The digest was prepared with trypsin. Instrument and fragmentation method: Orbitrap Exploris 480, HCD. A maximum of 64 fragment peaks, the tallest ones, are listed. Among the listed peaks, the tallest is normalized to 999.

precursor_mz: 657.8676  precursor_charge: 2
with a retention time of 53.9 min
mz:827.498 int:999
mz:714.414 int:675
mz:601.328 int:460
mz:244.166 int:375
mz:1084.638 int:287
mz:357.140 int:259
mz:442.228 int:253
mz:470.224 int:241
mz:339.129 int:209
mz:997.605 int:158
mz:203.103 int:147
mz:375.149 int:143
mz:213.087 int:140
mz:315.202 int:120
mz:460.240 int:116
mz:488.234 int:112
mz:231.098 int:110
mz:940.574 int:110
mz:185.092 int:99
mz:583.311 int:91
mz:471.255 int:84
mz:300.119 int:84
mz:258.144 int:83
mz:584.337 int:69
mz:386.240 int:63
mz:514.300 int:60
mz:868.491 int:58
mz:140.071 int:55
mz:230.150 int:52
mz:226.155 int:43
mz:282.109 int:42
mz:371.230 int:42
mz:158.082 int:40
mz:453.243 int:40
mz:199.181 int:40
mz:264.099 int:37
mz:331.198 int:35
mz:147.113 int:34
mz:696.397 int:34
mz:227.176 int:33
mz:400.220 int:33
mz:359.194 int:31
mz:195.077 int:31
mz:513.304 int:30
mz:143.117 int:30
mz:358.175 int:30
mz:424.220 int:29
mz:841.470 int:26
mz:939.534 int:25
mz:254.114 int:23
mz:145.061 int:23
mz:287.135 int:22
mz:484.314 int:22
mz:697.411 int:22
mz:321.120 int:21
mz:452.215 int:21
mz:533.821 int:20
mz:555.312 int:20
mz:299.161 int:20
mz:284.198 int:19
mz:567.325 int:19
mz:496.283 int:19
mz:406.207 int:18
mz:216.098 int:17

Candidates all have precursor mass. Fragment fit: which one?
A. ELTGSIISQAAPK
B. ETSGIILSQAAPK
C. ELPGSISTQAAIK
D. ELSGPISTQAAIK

B = ETSGIILSQAAPK.

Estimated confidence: 99%
Fragment matches: 827.498 = y8 | 714.414 = b7 | 601.328 = b6 | 244.166 = y2 | 1084.638 = y11 | 357.140 = b4-H2O | 470.224 = b5-H2O | 997.605 = y10 | 203.103 = a2 | 375.149 = b4 | 213.087 = b2-H2O | 315.202 = y3 | 460.240 = a5 | 488.234 = b5 | 231.098 = b2 | 940.574 = y9 | 583.311 = b6-H2O | 300.119 = b3-H2O | 258.144 = SGI internal | 584.337 = y12-H2O++ | 386.240 = y4 | 514.300 = y5 | 226.155 = y2-H2O | 371.230 = SGII internal | 199.181 = II-CO internal | 147.113 = y1 | 696.397 = b7-H2O | 227.176 = II internal | 400.220 = LSQA internal | 359.194 = TSGI internal | 358.175 = SQAA internal | 145.061 = SG internal | 287.135 = SQA internal | 533.821 = y11-H2O++ | 284.198 = GII internal | 216.098 = SQ internal